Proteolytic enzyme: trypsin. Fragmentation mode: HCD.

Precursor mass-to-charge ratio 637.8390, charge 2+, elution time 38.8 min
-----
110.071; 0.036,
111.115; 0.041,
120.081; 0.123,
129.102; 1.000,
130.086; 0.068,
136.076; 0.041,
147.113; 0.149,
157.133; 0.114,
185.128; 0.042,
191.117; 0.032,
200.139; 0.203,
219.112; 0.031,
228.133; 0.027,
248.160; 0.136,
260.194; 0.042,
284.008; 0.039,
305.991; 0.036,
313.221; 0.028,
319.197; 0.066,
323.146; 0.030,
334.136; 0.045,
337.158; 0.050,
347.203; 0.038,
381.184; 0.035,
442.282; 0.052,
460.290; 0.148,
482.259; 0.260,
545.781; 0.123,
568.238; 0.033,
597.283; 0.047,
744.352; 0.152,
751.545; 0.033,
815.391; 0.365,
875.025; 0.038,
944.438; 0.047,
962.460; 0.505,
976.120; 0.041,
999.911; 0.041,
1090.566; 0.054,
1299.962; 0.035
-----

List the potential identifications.
IAKFAFDYATK (99%)

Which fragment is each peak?
F immonium 120.081; y1-H2O 129.102; y1-NH3 130.086; Y immonium 136.076; y1 147.113; a2 157.133; b2 185.128; int. FA-CO 191.117; int. AK 200.139; int. FA 219.112; y2 248.160; b3 313.221; y3 319.197; int. AFD 334.136; b4-H2O 442.282; b4 460.290; y4 482.259; y9^2 545.781; y5 597.283; y6 744.352; y7 815.391; y8 962.460

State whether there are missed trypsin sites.
Missed cleavages: 1; C-terminal to K3.